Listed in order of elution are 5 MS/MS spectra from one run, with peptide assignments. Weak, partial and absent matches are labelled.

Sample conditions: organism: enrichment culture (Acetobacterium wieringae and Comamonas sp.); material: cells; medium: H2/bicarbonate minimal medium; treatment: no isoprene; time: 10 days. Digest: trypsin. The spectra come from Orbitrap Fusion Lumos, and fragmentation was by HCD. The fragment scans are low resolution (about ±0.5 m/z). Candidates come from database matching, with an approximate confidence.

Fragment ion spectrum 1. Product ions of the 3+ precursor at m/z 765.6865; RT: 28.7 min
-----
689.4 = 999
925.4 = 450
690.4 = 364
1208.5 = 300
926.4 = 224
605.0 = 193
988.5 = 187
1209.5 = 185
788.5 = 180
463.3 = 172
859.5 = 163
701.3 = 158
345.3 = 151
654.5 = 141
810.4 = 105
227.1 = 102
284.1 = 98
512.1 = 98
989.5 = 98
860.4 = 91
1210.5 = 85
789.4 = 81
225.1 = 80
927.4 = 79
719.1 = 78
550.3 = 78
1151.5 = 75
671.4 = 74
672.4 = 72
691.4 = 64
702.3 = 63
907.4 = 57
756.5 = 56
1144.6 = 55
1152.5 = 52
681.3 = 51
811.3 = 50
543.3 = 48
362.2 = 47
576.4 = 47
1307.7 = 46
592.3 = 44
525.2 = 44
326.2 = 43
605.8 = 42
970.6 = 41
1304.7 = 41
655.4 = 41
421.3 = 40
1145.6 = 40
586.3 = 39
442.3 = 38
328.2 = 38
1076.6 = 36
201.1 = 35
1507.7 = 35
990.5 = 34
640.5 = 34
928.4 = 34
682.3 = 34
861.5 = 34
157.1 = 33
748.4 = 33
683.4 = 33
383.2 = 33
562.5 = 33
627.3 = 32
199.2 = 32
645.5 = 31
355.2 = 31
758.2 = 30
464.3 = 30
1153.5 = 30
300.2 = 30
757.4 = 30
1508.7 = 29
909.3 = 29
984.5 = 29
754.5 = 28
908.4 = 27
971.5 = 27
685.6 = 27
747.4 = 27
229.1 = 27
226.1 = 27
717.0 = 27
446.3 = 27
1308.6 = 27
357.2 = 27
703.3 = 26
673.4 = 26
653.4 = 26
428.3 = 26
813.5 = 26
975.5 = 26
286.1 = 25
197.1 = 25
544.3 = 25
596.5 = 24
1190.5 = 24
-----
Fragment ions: 197.1 is a2 | 225.1 is b2 | 345.3 is y6^2 or y3-17 | 362.2 is y3 | 421.3 is b4 | 446.3 is y4-17 | 463.3 is y4 | 464.3 is y4 13C | 512.1 is b9^2 | 550.3 is b5 | 576.4 is b10^2 | 592.3 is y5 | 605.0 is b11^2 | 654.5 is b12^2 | 671.4 is y6-18 | 681.3 is b6 | 689.4 is y6 | 690.4 is y6 13C | 754.5 is b14^2 | 788.5 is y7 | 789.4 is y7 13C | 810.4 is b7 | 811.3 is b7 13C | 859.5 is y8 | 860.4 is y8 13C | 907.4 is b8-18 | 908.4 is b8-18 13C | 925.4 is b8 | 926.4 is b8 13C | 988.5 is y9 | 989.5 is y9 13C | 1144.6 is y11 | 1145.6 is y11 13C | 1151.5 is b10 | 1152.5 is b10 13C | 1190.5 is b11-18 | 1208.5 is b11 | 1209.5 is b11 13C | 1307.7 is b12 | 1308.6 is b12 13C | 1507.7 is b14 | 1508.7 is b14 13C
Peptide candidates:
  SHPVEMEDPEGVEAVPETNTK (confident)
Intensity explained: 69%; Residues the ladder does not order: S1-H2, P3-V4, N19-K21

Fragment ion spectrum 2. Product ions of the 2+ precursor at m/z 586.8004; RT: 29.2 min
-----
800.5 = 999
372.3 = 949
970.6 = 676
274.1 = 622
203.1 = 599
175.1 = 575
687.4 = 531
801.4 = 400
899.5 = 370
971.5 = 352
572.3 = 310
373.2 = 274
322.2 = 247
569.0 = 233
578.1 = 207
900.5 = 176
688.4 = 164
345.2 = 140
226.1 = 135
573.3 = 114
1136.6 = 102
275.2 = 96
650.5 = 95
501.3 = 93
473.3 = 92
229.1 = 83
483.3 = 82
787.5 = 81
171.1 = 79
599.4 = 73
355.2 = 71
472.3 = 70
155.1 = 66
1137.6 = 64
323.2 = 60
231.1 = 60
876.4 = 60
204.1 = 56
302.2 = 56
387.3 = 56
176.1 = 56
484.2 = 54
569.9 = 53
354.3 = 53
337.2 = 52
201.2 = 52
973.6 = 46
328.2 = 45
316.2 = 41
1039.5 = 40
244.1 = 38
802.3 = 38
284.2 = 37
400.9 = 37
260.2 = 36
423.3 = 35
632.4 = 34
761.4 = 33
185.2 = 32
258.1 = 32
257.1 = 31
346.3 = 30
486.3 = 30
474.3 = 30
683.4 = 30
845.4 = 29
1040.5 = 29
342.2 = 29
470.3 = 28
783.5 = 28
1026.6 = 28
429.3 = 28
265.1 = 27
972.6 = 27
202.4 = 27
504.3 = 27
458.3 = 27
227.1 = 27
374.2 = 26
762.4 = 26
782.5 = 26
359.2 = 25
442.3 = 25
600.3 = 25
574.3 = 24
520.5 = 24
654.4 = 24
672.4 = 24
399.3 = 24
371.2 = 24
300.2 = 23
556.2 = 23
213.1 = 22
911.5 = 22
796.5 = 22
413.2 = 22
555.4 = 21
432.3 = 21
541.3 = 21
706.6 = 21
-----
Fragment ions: 175.1 is a2 | 185.2 is b2-18 | 203.1 is b2 | 274.1 is b3 | 275.2 is y2 | 345.2 is a4 | 354.3 is y3-18 | 372.3 is y3 | 373.2 is b4 | 374.2 is b4 13C | 458.3 is a5 | 483.3 is y4-18 | 486.3 is b5 | 501.3 is y4 | 572.3 is y5 | 573.3 is y5 13C | 578.1 is parent-18^2 | 654.4 is b7-18 | 672.4 is b7 | 687.4 is y6 | 688.4 is y6 13C | 782.5 is y7-18 | 800.5 is y7 | 899.5 is y8 | 900.5 is y8 13C | 970.6 is y9 | 971.5 is y9 13C | 1026.6 is b10
Peptide candidates:
  AMAVLN[Deamidated]AEPQK (confident)
Intensity explained: 66%; Residues the ladder does not order: A1-M2

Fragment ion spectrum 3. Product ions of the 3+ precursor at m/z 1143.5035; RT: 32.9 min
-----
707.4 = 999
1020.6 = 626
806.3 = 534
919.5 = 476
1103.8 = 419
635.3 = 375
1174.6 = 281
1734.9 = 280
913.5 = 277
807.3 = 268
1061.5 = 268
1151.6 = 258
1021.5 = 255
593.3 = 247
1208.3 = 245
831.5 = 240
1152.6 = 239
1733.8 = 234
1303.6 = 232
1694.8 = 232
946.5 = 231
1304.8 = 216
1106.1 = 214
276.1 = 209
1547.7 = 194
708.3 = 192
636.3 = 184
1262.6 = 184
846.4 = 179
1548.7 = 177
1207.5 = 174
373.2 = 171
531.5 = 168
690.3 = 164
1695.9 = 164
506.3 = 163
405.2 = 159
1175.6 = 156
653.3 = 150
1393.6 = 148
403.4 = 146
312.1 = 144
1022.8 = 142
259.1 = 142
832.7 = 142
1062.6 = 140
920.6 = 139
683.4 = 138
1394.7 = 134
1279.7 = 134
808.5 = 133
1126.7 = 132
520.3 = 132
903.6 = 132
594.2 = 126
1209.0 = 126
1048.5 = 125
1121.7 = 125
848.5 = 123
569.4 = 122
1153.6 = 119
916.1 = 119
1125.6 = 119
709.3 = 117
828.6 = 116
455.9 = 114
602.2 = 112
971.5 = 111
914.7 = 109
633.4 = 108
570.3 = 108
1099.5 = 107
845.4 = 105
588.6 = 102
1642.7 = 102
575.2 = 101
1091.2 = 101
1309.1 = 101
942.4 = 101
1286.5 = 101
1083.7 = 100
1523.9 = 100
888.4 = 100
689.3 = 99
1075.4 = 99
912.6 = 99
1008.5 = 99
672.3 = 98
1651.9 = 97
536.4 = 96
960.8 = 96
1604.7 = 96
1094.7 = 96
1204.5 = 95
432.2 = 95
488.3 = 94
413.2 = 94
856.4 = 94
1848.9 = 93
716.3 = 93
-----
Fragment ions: 276.1 is y2 | 405.2 is y3 | 506.3 is y4 | 520.3 is b4 | 531.5 is b9^2 | 593.3 is y5 | 594.2 is y5 13C | 635.3 is b5 | 636.3 is b5 13C | 690.3 is y6-17 | 707.4 is y6 | 708.3 is y6 13C | 806.3 is y7 | 807.3 is y7 13C | 831.5 is b7 | 832.7 is b7 13C | 912.6 is y16^2 | 916.1 is b16-18^2 | 919.5 is y8 | 920.6 is y8 13C | 946.5 is b8 | 1020.6 is y9 | 1021.5 is y9 13C | 1061.5 is b9 | 1062.6 is b9 13C | 1151.6 is y10 | 1174.6 is b10 | 1175.6 is b10 13C | 1204.5 is b21^2 | 1262.6 is y11-17 | 1279.7 is y11 | 1303.6 is b11 | 1393.6 is y12 | 1394.7 is y12 13C | 1547.7 is b13 | 1548.7 is b13 13C | 1604.7 is b14 | 1694.8 is y15 | 1695.9 is y15 13C | 1733.8 is b15 | 1734.9 is b15 13C | 1848.9 is b16
Peptide candidates:
  VYKEDPVDDLEEDGEN[Deamidated]GENQMTLVNSTEKE isolated at M+1 (likely)
  VYKEDPVDDLEEDGENGEN[Deamidated]QMTLVNSTEKE isolated at M+1 (unlikely)

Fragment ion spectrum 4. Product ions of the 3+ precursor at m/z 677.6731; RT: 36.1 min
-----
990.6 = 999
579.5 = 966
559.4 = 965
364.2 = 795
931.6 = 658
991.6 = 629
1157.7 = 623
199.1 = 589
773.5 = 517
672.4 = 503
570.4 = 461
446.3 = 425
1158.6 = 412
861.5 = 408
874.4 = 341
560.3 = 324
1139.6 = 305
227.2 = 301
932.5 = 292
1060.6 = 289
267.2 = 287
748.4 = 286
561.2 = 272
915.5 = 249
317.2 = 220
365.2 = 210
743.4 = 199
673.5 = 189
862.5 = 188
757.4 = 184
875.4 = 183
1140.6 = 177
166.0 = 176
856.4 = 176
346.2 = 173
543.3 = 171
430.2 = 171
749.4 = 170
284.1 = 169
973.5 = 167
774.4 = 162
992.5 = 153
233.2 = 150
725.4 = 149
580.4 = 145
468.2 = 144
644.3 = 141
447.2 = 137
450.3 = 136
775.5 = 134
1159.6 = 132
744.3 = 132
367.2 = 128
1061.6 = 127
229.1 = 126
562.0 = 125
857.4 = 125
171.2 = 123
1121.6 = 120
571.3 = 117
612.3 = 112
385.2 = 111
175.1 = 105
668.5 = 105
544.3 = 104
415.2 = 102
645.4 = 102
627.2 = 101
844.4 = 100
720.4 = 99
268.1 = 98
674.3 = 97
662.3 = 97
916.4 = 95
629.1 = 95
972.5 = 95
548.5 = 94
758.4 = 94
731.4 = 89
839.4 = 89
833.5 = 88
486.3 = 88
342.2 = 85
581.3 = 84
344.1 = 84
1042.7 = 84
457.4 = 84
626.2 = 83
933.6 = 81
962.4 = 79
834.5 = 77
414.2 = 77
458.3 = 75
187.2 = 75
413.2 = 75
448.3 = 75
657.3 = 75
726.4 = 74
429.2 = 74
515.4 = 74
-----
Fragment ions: 175.1 is y1 | 229.1 is b2 | 317.2 is y3 | 414.2 is b4 | 429.2 is y4-17 | 446.3 is y4 | 447.2 is y4 13C | 486.3 is b9^2 | 515.4 is a5 | 543.3 is b5 | 559.4 is y5 | 560.3 is y5 13C | 570.4 is b11-18^2 or y11-18^2 | 579.5 is y11^2 or b11^2 | 629.1 is y12^2 | 657.3 is b6-17 | 672.4 is y6 | 673.5 is y6 13C | 757.4 is b7-18 | 758.4 is b7-18 13C | 773.5 is y7 | 774.4 is y7 13C | 856.4 is b8-18 or y8-18 | 874.4 is b8 or y8 | 931.6 is y9 | 932.5 is y9 13C | 1060.6 is y10 | 1061.6 is y10 13C | 1157.7 is y11 | 1158.6 is y11 13C
Peptide candidates:
  IN[Deamidated]GQEMTVPEGTTILEAAR (probable)
Intensity explained: 42%; Residues the ladder does not order: I1-N2, G3-Q4, M6-T7, G11-T12

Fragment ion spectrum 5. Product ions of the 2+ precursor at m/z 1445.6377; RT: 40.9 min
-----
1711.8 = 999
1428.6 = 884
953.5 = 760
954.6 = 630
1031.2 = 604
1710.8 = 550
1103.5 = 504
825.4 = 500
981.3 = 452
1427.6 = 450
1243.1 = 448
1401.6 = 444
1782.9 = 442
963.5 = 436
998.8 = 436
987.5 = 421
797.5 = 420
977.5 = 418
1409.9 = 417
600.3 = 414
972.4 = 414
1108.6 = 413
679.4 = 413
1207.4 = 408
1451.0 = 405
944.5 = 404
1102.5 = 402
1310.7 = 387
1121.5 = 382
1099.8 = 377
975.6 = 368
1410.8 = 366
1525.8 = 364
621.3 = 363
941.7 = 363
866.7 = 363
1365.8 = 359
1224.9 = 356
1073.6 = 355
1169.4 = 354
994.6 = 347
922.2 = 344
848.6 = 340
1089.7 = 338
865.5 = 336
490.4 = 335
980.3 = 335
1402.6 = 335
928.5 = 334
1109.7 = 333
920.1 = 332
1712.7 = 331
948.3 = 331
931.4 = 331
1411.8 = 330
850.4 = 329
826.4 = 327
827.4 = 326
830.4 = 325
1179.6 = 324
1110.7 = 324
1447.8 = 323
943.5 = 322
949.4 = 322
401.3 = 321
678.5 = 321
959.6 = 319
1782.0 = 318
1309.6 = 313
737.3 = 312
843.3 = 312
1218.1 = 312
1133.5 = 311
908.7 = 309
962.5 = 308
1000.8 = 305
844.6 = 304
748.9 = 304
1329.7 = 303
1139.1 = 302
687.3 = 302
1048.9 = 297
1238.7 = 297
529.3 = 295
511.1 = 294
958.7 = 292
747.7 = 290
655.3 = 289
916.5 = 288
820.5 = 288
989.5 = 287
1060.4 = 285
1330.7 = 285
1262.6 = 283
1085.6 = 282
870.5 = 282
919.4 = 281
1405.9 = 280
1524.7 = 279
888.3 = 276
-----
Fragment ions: 401.3 is b4 | 511.1 is b5-18 | 529.3 is b5 | 600.3 is b6 | 820.5 is a8 | 830.4 is b8-18 | 848.6 is b8 | 865.5 is y7 | 977.5 is b9 | 1108.6 is b10 | 1179.6 is b11 | 1309.6 is y11 | 1524.7 is y13 | 1710.8 is y15 | 1782.0 is y16
Peptide candidates:
  EAEAQAFTEMAGENTSLEDEFEALEK isolated at M+1 (confident)
Intensity explained: 14%; Residues the ladder does not order: E1-A4, F7-T8, G12-E13, N14-T15, S16-D19, E20-K26